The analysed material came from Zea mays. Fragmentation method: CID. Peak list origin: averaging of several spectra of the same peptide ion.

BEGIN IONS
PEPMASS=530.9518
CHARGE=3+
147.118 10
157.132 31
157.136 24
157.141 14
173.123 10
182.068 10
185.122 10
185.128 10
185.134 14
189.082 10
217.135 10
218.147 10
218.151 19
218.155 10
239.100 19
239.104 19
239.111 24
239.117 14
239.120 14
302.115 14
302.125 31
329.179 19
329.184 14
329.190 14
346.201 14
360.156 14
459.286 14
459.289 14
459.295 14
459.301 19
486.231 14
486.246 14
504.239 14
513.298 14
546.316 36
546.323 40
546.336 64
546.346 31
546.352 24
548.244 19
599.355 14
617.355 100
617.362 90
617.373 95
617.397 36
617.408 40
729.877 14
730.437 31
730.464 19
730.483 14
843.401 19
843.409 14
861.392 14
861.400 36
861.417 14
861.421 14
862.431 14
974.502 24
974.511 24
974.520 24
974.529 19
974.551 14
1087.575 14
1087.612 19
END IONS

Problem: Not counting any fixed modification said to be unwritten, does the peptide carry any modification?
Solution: No.

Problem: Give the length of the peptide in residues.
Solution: 15 amino acid residues.

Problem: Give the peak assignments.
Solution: 147.118 -> y1, 218.151 -> y2, 346.201 -> y3, 459.295 -> y4, 546.323 -> y5, 617.362 -> y6, 730.437 -> y7, 974.511 -> y9, 1087.612 -> y10, 185.128 -> b2, 504.239 -> b5, 617.355 -> b6, 861.400 -> b8, 974.502 -> b9, 329.184 -> y3-NH3, 599.355 -> y6-H2O, 486.231 -> b5-H2O, 843.401 -> b8-H2O, 157.132 -> a2, 329.179 -> internal SLQ, 360.156 -> internal MLD

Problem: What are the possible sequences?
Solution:
- AITSMLDEIASLQAK (0.99)

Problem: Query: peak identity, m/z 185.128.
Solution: Identity of m/z 185.128: b2 - the first 2 residues (AI), charge 1+.

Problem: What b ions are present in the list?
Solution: b2, b5, b6, b8 and b9.

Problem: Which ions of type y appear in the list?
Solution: y1, y2, y3, y4, y5, y6, y7, y9 and y10.